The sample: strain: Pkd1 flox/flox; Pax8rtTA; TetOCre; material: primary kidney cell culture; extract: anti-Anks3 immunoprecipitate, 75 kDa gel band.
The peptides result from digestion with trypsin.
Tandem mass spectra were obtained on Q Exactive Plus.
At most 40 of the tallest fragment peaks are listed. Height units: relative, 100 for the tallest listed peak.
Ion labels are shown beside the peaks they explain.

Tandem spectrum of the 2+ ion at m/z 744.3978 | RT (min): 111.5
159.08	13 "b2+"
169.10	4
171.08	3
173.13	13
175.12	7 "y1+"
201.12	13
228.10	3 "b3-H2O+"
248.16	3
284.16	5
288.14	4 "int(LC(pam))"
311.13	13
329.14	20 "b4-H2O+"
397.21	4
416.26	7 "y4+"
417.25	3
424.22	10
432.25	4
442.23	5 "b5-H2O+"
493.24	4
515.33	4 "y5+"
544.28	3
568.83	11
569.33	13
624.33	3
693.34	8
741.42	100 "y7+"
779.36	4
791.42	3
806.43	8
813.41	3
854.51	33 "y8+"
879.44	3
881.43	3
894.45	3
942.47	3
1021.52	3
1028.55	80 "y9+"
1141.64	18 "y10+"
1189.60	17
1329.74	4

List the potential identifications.
SASTLC(pam)LPEVGLAR (probable)

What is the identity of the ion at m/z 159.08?
m/z 159.08: b2+, the first 2 residues (SA), charge 1+.